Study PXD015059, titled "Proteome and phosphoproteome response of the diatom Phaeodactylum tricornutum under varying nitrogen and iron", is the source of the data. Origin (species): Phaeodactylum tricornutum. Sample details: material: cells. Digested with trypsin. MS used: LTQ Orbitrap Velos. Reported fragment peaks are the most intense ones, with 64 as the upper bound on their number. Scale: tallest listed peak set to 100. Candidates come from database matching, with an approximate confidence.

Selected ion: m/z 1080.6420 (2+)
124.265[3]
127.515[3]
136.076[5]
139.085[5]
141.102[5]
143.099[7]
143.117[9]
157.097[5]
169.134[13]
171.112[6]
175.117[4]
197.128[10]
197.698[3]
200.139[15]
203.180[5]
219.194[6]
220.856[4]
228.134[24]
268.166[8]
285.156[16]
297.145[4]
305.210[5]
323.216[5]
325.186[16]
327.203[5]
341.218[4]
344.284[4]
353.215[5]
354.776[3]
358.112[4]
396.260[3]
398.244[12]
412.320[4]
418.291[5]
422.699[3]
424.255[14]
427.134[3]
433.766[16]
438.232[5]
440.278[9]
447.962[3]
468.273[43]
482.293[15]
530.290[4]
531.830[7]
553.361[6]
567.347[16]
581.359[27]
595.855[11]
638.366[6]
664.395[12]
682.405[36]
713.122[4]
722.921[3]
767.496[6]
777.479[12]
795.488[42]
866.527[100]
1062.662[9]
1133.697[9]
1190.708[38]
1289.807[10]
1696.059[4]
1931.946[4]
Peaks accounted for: imm. Y 136.076, internal VA-CO 143.117, internal GV 157.097, internal PV-CO 169.134, internal VA 171.112, internal PV 197.128, internal LN-CO 200.139, internal LN 228.134, internal APV 268.166, internal GLN 285.156, tag ion 305.210, internal PVAG 325.186, internal VAGV 327.203, internal LNL 341.218, internal PVAGV 424.255, a1 440.278, b1 468.273, a2 553.361, b2 581.359, b3-H2O 664.395, b3 682.405, a4 767.496, b4-H2O 777.479, b4 795.488, b5 866.527, b7 1062.662, b8 1133.697, b9 1190.708
Possible peptides:
* (+304.21)-YITLAPVAGVVGLGLNLAD: 0.90
Elemental formula: C93[13C]7H166N23[15N]O28; Calculated mass: 2159.2509 Da; Error: +8.6 ppm; Share of listed intensity explained: 71%; From protein: Acyl-CoA dehydrogenase/oxidase N-terminal domain-containing protein (PTTT1_LOCUS48436, A0A8J9SFM7); Organism: Phaeodactylum tricornutum; Termini: one end was not made by the enzyme